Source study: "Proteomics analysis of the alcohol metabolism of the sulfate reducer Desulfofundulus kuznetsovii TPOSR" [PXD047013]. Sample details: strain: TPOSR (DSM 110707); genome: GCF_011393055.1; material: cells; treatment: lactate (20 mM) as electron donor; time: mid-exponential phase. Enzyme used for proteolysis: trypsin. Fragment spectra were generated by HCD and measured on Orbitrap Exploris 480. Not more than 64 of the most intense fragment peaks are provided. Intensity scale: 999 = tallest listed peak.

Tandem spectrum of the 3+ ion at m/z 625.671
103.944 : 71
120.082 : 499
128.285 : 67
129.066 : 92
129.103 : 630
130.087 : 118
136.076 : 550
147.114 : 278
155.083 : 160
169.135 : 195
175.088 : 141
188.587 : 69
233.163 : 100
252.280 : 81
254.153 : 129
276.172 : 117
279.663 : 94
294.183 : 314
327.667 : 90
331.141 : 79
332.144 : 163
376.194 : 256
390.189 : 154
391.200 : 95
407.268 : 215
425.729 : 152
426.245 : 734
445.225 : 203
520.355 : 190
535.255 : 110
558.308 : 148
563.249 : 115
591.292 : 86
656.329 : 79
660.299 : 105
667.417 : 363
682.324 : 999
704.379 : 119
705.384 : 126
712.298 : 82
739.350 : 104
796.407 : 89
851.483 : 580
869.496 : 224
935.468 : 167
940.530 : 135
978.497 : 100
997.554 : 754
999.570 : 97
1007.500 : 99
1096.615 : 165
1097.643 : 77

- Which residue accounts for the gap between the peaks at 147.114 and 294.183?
  Observed difference: 147.069. Matching residue: phenylalanine (F). Residue mass: 147.068.

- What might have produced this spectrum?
  FKDAYGPVGAW[Oxidation]FLLFK (prob. 90%)

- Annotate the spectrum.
    147.114 y1
  294.183 y2
  407.268 y3
  520.355 y4
  667.417 y5
  869.496 y6
  940.530 y7
  997.554 y8
  1096.615 y9
  276.172 b2
  391.200 b3
  682.324 b6
  390.189 b7^2
  935.468 b9
  129.103 y1-H2O
  130.087 y1-NH3
  129.066 int. GA
  155.083 int. GP
  254.153 int. GPV
  331.141 int. GAW[Oxidation]
  120.082 F immonium
  136.076 Y immonium

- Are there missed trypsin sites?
  It contains 1, located after K2.

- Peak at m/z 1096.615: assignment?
  m/z 1096.615 represents y9, namely the last 9 residues (VGAWFLLFK), charge 1+.

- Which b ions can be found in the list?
  b2, b3, b6, b7 and b9.